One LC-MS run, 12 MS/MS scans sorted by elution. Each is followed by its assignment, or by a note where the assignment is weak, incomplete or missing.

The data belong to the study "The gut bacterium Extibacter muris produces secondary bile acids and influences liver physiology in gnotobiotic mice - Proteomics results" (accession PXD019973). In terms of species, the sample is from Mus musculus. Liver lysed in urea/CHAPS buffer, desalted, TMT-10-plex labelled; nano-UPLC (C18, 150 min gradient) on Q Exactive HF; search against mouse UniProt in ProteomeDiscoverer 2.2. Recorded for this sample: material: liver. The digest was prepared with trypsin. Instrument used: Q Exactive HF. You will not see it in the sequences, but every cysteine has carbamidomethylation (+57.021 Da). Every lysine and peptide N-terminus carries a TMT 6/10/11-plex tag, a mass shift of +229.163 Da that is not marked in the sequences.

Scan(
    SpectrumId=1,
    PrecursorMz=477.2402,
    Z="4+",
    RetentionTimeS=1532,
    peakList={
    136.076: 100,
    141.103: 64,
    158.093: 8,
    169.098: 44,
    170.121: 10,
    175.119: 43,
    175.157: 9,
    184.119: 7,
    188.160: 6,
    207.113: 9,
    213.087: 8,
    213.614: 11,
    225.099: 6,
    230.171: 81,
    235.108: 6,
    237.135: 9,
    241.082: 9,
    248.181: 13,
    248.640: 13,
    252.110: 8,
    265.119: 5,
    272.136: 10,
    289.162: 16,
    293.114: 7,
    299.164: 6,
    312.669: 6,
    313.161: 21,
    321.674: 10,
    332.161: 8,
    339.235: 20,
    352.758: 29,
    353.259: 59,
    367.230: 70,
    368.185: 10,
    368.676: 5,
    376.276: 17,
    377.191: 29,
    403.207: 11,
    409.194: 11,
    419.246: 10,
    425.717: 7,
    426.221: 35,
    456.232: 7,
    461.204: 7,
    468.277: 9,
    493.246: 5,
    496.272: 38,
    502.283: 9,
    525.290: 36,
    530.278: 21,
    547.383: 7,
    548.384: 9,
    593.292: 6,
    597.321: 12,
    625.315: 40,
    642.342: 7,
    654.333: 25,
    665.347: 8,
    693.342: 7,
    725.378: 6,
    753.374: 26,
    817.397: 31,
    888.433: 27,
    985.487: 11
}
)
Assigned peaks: imm(Y) 136.076; int. PA-CO 141.103; y_1-NH3+ 158.093; int. PA 169.098; y_1+ 175.119; b_1++ 184.119; int. AY-CO 207.113; y_3++ 213.614; intact tag 230.171; int. AY 235.108; int. VH 237.135; b_2++ 248.640; int. HN 252.110; int. YE-CO 265.119; y_2-NH3+ 272.136; y_2+ 289.162; int. YE 293.114; b_3++ 313.161; int. PAY 332.161; a_1+ 339.235; b_1+ 367.230; b_4-H2O++ 368.185; b_4-NH3++ 368.676; b_4++ 377.191; b_5++ 425.717; y_3+ 426.221; int. PAYE 461.204; a_2+ 468.277; y_8++ 493.246; b_2+ 496.272; y_4+ 525.290; a_3+ 597.321; b_3+ 625.315; y_5+ 654.333; a_4+ 725.378; b_4+ 753.374; y_6+ 817.397; y_7+ 888.433; y_8+ 985.487
Candidates, best first: {"HEEQPAPAYEVHNR": "99%"}
Theoretical neutral mass: 1904.9332 Da
Precursor error: -0.8 ppm
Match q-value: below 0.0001
Source protein: Tight junction protein 1 (Tjp1, P39447)
Position in protein: 1156-1169
Precursor neutral mass: 1904.932 Da
Residues the ladder does not order: none

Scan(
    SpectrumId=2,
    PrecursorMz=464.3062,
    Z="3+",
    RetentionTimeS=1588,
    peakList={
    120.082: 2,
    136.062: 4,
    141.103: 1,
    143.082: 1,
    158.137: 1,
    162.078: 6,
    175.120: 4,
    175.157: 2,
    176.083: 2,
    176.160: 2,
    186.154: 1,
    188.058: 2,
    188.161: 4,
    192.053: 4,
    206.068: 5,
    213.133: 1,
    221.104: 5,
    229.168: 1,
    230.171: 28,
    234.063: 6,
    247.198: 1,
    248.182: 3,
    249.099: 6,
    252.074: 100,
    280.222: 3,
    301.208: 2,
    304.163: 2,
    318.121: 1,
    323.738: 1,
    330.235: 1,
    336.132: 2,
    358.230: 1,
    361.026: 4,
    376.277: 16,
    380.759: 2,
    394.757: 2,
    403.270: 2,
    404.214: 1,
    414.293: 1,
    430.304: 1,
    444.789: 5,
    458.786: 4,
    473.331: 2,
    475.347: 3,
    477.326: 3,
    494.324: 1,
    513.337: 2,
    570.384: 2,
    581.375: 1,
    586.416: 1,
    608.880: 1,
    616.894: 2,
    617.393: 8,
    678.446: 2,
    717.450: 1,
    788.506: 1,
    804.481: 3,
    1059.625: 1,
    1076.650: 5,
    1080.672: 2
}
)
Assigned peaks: intact tag 230.171; y_1+ 376.277; b_3++ 394.757; y_5+ 717.450; b_3+ 788.506
Candidates, best first: {"SKNVGAK": "85%", "another sequence or form": "15%"}
Theoretical neutral mass: 1389.8912 Da
Precursor error: +4.0 ppm
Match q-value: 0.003
Source protein: Leucine-rich repeat-containing protein 37A2 (Lrrc37, Q3V3Y5)
Position in protein: 924-930
Precursor neutral mass: 1389.897 Da
Residues the ladder does not order: S1-K2, V4-A6

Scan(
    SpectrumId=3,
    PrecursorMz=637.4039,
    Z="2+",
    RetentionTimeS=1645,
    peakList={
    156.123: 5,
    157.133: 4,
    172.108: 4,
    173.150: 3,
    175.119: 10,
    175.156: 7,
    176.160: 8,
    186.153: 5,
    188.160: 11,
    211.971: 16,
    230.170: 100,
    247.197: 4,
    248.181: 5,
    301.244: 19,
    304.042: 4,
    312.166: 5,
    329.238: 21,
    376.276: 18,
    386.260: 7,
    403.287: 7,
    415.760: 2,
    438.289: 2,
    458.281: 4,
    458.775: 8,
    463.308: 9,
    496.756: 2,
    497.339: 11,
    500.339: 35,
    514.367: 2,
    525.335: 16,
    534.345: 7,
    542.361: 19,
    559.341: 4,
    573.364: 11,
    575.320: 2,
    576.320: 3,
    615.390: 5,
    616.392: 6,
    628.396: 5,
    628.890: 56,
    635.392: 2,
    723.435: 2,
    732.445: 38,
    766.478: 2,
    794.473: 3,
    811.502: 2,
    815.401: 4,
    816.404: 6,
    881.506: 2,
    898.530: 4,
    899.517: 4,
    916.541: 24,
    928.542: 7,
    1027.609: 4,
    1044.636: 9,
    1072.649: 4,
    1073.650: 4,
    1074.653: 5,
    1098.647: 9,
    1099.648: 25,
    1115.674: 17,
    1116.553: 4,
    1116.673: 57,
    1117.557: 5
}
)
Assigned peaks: intact tag 230.170; a_1+ 301.244; b_1+ 329.238; y_1+ 376.276; b_2+ 386.260; y_2+ 463.308; a_3+ 514.367; b_3-NH3+ 525.335; y_3+ 534.345; b_3+ 542.361; parent-H2O++ 628.396; parent-NH3++ 628.890; y_4+ 635.392; b_5-NH3+ 723.435; y_5+ 732.445; b_6-NH3+ 794.473; b_6+ 811.502; b_7-NH3+ 881.506; b_7+ 898.530; y_7-NH3+ 928.542
Candidates, best first: {"VGRPTASK": "99%"}
Theoretical neutral mass: 1272.7920 Da
Precursor error: +1.0 ppm
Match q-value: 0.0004
Source protein: Nuclear ubiquitous casein and cyclin-dependent kinase substrate 1 (Nucks1, Q80XU3)
Position in protein: 189-196
Precursor neutral mass: 1272.793 Da
Residues the ladder does not order: none

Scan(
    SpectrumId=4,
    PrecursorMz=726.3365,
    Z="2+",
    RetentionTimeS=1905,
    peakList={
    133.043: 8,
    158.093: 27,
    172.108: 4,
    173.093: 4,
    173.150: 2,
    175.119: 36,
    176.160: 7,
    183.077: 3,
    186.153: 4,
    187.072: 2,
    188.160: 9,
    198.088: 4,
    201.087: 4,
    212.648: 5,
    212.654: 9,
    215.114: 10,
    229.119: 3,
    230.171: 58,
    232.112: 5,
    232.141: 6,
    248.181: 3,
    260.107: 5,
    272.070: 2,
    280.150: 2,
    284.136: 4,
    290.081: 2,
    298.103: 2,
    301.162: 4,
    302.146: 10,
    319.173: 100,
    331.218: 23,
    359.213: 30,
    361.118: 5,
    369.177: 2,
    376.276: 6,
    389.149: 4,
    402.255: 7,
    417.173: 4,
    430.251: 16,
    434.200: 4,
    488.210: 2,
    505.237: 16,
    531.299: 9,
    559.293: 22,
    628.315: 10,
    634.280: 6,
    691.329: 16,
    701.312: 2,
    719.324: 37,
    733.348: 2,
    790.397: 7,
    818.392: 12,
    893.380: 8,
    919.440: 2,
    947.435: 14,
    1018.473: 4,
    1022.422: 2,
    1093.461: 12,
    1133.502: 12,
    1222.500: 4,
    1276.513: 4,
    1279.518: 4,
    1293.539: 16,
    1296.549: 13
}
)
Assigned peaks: imm(C(cam)) 133.043; y_1-NH3+ 158.093; int. AE-CO 173.093; y_1+ 175.119; int. AE-H2O 183.077; int. AD 187.072; int. AE 201.087; y_2-NH3+ 215.114; int. VE 229.119; intact tag 230.171; int. CV-CO 232.112; y_2+ 232.141; int. CV 260.107; int. EC-H2O 272.070; int. EC 290.081; y_3-H2O+ 301.162; y_3-NH3+ 302.146; y_3+ 319.173; a_1+ 331.218; b_1+ 359.213; int. AEC 361.118; int. ECV 389.149; a_2+ 402.255; y_4-NH3+ 417.173; b_2+ 430.251; y_4+ 434.200; y_5-NH3+ 488.210; y_5+ 505.237; a_3+ 531.299; b_3+ 559.293; y_6+ 634.280; a_4+ 691.329; b_4-H2O+ 701.312; b_4+ 719.324; y_7+ 733.348; a_5+ 790.397; b_5+ 818.392; y_8+ 893.380; a_6+ 919.440; b_6+ 947.435; b_7+ 1018.473; y_9+ 1022.422; y_10+ 1093.461; b_8+ 1133.502
Candidates, best first: {"EAECVEADSGR": "99%"}
Theoretical neutral mass: 1450.6561 Da
Precursor error: +1.6 ppm
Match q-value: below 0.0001
Precursor neutral mass: 1450.658 Da
Residues the ladder does not order: none

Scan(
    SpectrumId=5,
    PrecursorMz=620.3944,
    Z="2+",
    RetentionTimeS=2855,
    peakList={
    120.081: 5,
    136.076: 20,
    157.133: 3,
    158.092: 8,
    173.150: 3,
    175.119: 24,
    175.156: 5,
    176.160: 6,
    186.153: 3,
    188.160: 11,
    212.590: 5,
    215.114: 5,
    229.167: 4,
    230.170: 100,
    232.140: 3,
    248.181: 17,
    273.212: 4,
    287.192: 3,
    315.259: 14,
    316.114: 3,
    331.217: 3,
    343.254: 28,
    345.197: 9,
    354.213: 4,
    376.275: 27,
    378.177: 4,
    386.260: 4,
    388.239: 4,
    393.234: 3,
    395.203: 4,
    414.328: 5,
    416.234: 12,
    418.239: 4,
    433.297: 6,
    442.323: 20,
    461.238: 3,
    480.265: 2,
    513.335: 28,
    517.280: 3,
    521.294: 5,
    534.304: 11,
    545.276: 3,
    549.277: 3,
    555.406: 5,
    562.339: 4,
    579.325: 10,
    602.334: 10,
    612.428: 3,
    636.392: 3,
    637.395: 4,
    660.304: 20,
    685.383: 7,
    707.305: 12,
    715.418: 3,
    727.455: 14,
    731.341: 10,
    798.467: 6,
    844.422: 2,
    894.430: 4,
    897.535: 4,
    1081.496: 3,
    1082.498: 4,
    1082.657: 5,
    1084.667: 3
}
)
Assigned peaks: intact tag 230.170; a_1+ 315.259; b_1+ 343.254; y_1+ 376.275; a_2+ 414.328; b_2+ 442.323; y_2+ 513.335; b_3+ 555.406; b_4+ 612.428; y_4+ 685.383; b_5+ 727.455; y_5+ 798.467; y_6+ 897.535
Candidates, best first: {"LVIGDHK": "99%"}
Theoretical neutral mass: 1238.7753 Da
Precursor error: -0.8 ppm
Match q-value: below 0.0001
Precursor neutral mass: 1238.774 Da
Residues the ladder does not order: none

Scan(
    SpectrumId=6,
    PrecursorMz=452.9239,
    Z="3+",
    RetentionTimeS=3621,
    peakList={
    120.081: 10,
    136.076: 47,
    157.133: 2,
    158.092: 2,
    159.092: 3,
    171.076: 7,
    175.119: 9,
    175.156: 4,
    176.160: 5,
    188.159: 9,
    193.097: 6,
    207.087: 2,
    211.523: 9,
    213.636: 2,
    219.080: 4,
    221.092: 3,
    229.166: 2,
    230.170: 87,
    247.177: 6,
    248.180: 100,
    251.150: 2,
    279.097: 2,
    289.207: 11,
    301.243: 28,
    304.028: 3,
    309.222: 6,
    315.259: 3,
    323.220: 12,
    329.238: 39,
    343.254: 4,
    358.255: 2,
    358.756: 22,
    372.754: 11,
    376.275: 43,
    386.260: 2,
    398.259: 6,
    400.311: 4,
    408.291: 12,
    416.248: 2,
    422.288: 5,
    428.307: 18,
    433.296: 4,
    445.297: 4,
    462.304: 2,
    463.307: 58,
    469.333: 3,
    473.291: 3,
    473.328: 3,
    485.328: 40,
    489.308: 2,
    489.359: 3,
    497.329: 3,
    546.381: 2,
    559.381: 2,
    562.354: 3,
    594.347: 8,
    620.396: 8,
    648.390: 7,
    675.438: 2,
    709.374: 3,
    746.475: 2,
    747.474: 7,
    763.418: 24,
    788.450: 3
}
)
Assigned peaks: imm(Y) 136.076; int. GY-CO 193.097; int. MS 219.080; int. GY 221.092; intact tag 230.170; int. YD 279.097; a_1+ 301.243; b_1+ 329.238; y_1+ 376.275; a_2+ 400.311; b_2+ 428.307; y_2-H2O+ 445.297; y_2+ 463.307; b_3+ 485.328; y_3+ 594.347; a_4+ 620.396; b_4+ 648.390; y_4+ 709.374; b_5+ 763.418
Candidates, best first: {"VVGYDMSK": "99%"}
Theoretical neutral mass: 1355.7525 Da
Precursor error: -1.9 ppm
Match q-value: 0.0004
Source protein: Sterol carrier protein 2 (Scp2, P32020)
Position in protein: 275-282
Precursor neutral mass: 1355.750 Da
Residues the ladder does not order: none

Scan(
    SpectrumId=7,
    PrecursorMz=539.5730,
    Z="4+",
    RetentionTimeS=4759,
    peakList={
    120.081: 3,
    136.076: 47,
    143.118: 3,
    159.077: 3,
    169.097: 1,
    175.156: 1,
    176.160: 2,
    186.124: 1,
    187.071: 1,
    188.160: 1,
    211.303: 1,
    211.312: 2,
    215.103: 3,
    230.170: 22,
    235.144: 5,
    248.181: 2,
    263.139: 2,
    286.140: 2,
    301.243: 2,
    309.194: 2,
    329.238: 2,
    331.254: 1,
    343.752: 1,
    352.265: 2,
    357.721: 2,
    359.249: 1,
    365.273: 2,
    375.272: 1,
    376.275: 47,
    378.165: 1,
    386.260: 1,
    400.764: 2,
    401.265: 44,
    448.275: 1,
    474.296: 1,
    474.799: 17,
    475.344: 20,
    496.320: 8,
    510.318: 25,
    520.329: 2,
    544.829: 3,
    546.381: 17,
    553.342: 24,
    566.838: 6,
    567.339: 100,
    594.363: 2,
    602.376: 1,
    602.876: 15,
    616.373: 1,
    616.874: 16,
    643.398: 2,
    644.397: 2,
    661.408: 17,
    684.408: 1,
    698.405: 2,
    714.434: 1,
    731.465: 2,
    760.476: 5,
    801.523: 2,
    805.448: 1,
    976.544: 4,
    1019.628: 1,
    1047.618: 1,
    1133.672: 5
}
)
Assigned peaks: imm(F) 120.081; imm(Y) 136.076; int. DA-CO 159.077; int. DA 187.071; int. VD 215.103; intact tag 230.170; int. VY-CO 235.144; int. VY 263.139; int. VDA 286.140; a_1+ 301.243; b_1+ 329.238; b_2++ 343.752; y_1-NH3+ 359.249; y_1+ 376.275; int. YVD 378.165; b_3++ 401.265; b_4++ 474.799; y_2+ 475.344; b_5++ 510.318; y_3+ 546.381; b_6++ 567.339; b_7++ 616.874; y_4-H2O+ 643.398; y_4+ 661.408; b_8++ 698.405; y_5+ 760.476; b_3+ 801.523; b_10++ 805.448; b_5+ 1019.628; b_6+ 1133.672
Candidates, best first: {"VKDFANVYVDAVK": "99%"}
Theoretical neutral mass: 2154.2657 Da
Precursor error: -1.3 ppm
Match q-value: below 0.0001
Source protein: Apolipoprotein A-I (Apoa1, Q00623)
Position in protein: 34-46
Precursor neutral mass: 2154.263 Da
Residues the ladder does not order: none

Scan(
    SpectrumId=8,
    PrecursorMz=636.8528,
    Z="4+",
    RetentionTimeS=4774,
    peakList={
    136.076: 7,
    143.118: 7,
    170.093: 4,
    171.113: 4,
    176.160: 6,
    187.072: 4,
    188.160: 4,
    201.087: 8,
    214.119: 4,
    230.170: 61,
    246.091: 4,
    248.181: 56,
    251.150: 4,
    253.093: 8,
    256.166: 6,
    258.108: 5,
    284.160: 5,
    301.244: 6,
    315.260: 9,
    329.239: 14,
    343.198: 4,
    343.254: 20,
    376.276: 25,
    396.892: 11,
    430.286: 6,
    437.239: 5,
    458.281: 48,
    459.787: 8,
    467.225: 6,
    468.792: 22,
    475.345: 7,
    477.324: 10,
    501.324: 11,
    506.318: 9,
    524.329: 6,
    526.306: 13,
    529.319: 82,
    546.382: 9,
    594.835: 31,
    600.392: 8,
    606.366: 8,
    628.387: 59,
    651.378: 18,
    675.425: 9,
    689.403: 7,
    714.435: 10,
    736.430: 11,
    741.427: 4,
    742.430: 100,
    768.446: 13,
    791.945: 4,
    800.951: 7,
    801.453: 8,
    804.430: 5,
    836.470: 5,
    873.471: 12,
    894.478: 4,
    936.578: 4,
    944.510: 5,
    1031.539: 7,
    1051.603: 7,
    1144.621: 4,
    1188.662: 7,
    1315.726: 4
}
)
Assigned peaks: intact tag 230.170; y_1+ 376.276; b_2+ 430.286; y_6++ 437.239; b_3+ 501.324; y_5-NH3+ 741.427; b_13-H2O++ 791.945; b_13++ 800.951; b_13++ 13C 801.453; b_14++ 836.470; y_6+ 873.471; y_7+ 944.510; y_8+ 1031.539
Candidates, best first: {"SLAFHGCLLIATSADDIGPK": "55%", "VEGLTSDTAERVLEVMAHK at M+1": "10%", "another sequence or form": "35%"}
Precursor neutral mass: 2543.382 Da

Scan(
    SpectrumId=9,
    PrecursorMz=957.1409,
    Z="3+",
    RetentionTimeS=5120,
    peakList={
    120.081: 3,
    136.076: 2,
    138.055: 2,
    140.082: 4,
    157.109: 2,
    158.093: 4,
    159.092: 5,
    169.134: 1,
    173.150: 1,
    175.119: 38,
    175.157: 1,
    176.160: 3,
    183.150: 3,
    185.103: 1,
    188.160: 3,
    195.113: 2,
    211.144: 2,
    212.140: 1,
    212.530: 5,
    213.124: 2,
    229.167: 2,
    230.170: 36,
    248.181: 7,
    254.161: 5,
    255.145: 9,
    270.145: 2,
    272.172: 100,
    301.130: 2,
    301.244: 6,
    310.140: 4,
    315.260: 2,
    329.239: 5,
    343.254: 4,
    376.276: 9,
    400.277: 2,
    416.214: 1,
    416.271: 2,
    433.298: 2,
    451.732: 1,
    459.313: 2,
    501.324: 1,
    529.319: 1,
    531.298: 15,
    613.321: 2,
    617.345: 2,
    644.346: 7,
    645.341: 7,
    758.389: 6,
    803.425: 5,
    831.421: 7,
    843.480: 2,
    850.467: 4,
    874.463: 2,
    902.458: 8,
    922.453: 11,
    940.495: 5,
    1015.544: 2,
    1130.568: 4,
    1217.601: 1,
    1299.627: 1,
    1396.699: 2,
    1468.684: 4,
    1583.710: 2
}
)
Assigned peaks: y_1-H2O+ 157.109; y_1-NH3+ 158.093; imm(W) 159.092; y_1+ 175.119; int. PP 195.113; intact tag 230.170; y_2-H2O+ 254.161; y_2-NH3+ 255.145; y_2+ 272.172; int. NW 301.130; a_1+ 301.244; int. PPD 310.140; b_1+ 329.239; b_2+ 416.271; b_3+ 531.298; a_4+ 617.345; b_4+ 645.341; a_5+ 803.425; b_5+ 831.421; a_6+ 874.463; b_6+ 902.458; b_7+ 1015.544; b_8+ 1130.568; b_9+ 1217.601; b_22++ 1299.627
Candidates, best first: {"VSDNWAIDSSAVSDWNVGRPPDPR": "90%"}
Theoretical neutral mass: 2868.3994 Da
Precursor error: +0.5 ppm
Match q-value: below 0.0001
Precursor neutral mass: 2868.401 Da
Residues the ladder does not order: S10-D22

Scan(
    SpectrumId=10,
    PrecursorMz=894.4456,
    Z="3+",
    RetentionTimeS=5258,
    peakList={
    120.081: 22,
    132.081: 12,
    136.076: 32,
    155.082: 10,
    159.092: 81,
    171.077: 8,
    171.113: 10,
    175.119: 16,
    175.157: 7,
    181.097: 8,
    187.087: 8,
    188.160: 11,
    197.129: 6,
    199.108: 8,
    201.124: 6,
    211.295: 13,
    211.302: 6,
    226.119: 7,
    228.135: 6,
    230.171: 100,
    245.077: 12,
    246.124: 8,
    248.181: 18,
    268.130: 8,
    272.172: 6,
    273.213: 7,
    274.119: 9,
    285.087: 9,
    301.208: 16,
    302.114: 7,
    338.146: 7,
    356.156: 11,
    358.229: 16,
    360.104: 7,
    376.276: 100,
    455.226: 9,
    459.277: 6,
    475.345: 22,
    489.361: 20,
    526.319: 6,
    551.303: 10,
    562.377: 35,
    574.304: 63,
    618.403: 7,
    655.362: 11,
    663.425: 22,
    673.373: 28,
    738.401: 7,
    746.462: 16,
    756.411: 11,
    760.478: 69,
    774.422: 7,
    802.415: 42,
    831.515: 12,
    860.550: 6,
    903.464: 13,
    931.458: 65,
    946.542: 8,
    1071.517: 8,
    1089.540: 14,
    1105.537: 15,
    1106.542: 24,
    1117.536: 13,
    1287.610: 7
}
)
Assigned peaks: imm(W) 159.092; int. PT-CO 171.113; int. PT-H2O 181.097; int. PT 199.108; intact tag 230.171; int. DE 245.077; int. SW-CO 246.124; int. SW 274.119; int. WD 302.114; b_1+ 358.229; int. DED 360.104; y_1+ 376.276; b_2+ 459.277; y_2+ 475.345; y_3+ 562.377; b_3+ 574.304; b_4-H2O+ 655.362; y_4+ 663.425; b_4+ 673.373; y_5+ 760.478; a_5+ 774.422; b_5+ 802.415; y_6+ 831.515; a_6+ 903.464; b_6+ 931.458; y_7+ 946.542; a_7+ 1089.540; b_7+ 1117.536; b_9-H2O+ 1287.610
Candidates, best first: {"QTDVEEWTSWDEDAPTSVK": "90%"}
Theoretical neutral mass: 2680.2910 Da
Precursor error: +8.9 ppm
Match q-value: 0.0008
Source protein: Receptor-binding cancer antigen expressed on SiSo cells (Ebag9, Q9D0V7)
Position in protein: 54-72
Precursor neutral mass: 2680.315 Da
Residues the ladder does not order: T8-E12

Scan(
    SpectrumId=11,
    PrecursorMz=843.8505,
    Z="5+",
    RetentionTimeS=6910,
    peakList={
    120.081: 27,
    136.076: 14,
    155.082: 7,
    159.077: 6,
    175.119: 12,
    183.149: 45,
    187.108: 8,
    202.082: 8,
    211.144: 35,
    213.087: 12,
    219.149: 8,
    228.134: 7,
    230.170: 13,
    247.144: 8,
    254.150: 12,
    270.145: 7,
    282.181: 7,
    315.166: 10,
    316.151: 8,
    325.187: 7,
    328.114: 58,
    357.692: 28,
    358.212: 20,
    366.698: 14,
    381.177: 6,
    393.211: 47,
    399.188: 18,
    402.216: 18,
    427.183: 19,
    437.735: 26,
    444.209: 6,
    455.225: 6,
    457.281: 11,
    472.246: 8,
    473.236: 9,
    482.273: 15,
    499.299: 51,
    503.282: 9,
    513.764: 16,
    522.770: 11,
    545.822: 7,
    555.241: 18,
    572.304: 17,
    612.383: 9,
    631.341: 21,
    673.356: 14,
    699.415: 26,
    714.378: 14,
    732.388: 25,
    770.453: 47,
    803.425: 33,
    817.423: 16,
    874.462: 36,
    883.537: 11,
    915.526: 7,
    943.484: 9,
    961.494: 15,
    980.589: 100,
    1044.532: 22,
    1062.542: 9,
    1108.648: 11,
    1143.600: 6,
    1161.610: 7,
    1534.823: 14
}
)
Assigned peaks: imm(F) 120.081; imm(Y) 136.076; int. PG 155.082; int. AS 159.077; y_1+ 175.119; int. PI-CO 183.149; int. VS 187.108; int. SN 202.082; int. PI 211.144; int. PD 213.087; int. FV-CO 219.149; int. NL 228.134; intact tag 230.170; int. FV 247.144; int. PGV 254.150; int. PIA 282.181; int. SNL 315.166; int. VTD 316.151; int. VQP 325.187; int. PDD 328.114; int. PIF 358.212; int. DVPD 427.183; int. PIFV 457.281; y_5-NH3+ 482.273; y_5+ 499.299; b_2+ 503.282; y_11-H2O++ 545.822; int. PDDVQ 555.241; y_6+ 612.383; b_3+ 631.341; int. PIFVTD 673.356; y_7+ 699.415; b_4-H2O+ 714.378; b_4+ 732.388; y_8+ 770.453; b_5+ 803.425; b_6+ 874.462; y_9+ 883.537; b_7-H2O+ 943.484; b_7+ 961.494; y_10+ 980.589; b_8-H2O+ 1044.532; b_8+ 1062.542; y_11+ 1108.648; b_9-H2O+ 1143.600; b_9+ 1161.610; y_15+ 1534.823
Candidates, best first: {"SWQTAASTVSASNLIYPIFVTDVPDDVQPIASLPGVAR": "90%"}
Theoretical neutral mass: 4214.2102 Da
Precursor error: +1.4 ppm
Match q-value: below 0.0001
Source protein: Delta-aminolevulinic acid dehydratase (Alad, P10518)
Position in protein: 18-55
Precursor neutral mass: 4214.216 Da
Residues the ladder does not order: S1-W2, S10-V23, P24-V27, P34-A37

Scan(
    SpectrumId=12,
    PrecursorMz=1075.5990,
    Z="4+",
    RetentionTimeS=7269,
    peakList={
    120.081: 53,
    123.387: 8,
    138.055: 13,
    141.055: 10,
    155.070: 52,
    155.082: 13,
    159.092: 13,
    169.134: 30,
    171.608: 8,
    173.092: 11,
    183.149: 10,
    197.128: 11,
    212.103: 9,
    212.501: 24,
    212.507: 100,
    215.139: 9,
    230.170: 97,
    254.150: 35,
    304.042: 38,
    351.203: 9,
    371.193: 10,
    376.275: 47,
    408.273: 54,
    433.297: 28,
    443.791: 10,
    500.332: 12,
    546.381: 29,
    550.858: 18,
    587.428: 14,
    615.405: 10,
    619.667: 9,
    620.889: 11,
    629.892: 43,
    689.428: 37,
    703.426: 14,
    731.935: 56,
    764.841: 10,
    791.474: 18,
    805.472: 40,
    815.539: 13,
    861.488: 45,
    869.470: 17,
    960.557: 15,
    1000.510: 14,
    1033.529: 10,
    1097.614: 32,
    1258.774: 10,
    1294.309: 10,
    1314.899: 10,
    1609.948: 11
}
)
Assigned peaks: imm(F) 120.081; int. AT-H2O 155.082; int. PV-CO 169.134; int. AT 173.092; int. PV 197.128; int. LT 215.139; intact tag 230.170; int. PVG 254.150; int. VGVD 371.193; y_1+ 376.275; b_3++ 408.273; y_2+ 433.297; b_4++ 443.791; b_5++ 500.332; y_3+ 546.381; b_6++ 550.858; b_1+ 587.428; b_8-H2O++ 620.889; b_8++ 629.892; b_9++ 703.426; b_10++ 731.935; b_11++ 805.472; b_3+ 815.539; y_6+ 861.488; y_7+ 960.557; y_29+++ 1033.529; y_8+ 1097.614; b_8+ 1258.774; b_11+ 1609.948
Candidates, best first: {"KLDALTTGFGFPVGAATLADEVGVDVAQHVAEDLGK": "90%"}
Theoretical neutral mass: 4298.3407 Da
Precursor error: +6.1 ppm
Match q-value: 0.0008
Source protein: Trifunctional enzyme subunit alpha, mitochondrial (Hadha, Q8BMS1)
Position in protein: 570-605
Precursor neutral mass: 4298.367 Da
Residues the ladder does not order: L2-D3, P12-Q28, A31-D33